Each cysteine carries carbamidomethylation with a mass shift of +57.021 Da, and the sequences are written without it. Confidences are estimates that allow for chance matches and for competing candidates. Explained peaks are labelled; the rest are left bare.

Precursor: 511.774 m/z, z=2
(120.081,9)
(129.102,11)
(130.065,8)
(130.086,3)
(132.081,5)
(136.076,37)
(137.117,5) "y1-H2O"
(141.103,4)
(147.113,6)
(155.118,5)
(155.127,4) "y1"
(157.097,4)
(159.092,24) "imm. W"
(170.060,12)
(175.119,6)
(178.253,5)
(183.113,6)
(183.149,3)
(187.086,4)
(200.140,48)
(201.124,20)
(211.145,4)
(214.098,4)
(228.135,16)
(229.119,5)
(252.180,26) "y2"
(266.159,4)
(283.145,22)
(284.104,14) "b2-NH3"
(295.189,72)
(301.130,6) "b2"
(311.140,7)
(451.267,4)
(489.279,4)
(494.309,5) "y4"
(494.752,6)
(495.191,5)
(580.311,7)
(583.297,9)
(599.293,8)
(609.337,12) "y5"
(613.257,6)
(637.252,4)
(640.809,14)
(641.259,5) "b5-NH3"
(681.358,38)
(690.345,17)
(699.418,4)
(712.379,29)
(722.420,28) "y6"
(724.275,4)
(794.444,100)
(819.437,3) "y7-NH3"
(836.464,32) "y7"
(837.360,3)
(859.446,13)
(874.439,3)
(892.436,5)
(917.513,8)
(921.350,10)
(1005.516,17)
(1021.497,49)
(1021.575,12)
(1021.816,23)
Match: WNLDELPK(+8.01) (prob. 0.99)
Chemical formula: C41[13C]6H71N9[15N]2O14; Calculated mass: 1021.5324 Da; Bond coverage: 6 of 7; Species: Homo sapiens; Order taken from the database: E5-L6

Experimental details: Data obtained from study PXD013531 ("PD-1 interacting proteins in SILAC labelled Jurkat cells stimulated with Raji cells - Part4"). Sample origin: Homo sapiens. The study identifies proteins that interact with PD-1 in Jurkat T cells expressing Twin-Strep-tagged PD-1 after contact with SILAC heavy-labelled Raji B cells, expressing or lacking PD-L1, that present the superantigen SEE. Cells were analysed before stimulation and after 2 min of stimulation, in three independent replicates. The proteins underwent trypsin digestion. The spectra were recorded on Orbitrap Fusion Lumos. The software merged each recognised isotope cluster into one peak at charge 1.